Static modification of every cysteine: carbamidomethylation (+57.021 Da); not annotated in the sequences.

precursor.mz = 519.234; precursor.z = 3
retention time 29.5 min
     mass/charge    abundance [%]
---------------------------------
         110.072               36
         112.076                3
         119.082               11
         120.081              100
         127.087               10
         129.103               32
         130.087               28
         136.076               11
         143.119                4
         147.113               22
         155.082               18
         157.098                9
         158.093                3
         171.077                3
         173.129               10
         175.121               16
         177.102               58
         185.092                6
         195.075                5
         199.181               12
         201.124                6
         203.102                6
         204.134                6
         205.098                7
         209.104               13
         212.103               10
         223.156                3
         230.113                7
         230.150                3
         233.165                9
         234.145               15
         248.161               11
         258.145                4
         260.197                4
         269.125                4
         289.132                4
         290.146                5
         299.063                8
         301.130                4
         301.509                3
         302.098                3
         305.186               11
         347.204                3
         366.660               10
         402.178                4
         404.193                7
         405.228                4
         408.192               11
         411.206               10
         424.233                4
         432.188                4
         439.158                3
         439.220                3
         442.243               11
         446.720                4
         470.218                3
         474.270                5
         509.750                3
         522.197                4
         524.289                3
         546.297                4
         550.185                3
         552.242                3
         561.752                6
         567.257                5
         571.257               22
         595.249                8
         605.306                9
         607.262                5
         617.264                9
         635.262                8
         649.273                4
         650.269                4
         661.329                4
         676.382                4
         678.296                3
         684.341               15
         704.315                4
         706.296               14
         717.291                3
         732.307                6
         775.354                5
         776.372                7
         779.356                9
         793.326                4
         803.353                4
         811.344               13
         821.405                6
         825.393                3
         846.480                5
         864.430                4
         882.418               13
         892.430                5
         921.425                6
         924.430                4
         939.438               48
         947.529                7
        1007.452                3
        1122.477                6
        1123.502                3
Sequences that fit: {"GFTQDDAHIYCTK": 0.99}
Formula: C67H98N18O23S
Bonds covered: 10 of 12
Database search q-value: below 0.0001
Source protein: Threonine--tRNA ligase (thrS, A0ABY6I2I6)
Residues: 396-408
Organism: Streptomyces peucetius
Measured neutral mass: 1554.680 Da
Matched peaks: y1+ 147.11, y2+ 248.16, y3+ 408.19, y4+ 571.26, y5+ 684.34, y6+ 821.41, y6++ 411.21, y7+ 892.43, y7++ 446.72, y8+ 1007.45, y9+ 1122.48, y9++ 561.75, b2+ 205.10, y1-H2O+ 129.10, y1-NH3+ 130.09, y2-H2O+ 230.15, y10-NH3++ 617.26, b7-H2O+ 717.29, a2+ 177.10, int AH 209.10, int TQ-H2O 212.10, int TQ 230.11, int DDA 302.10, int DDAH 439.16, imm H 110.07, imm F 120.08, imm Y 136.08

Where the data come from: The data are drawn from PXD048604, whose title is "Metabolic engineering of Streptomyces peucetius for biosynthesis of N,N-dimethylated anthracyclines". Sample origin: Streptomyces peucetius subsp. caesius. Digestion of the proteins employed trypsin. Recorded with HCD fragmentation (instrument: Q Exactive HF).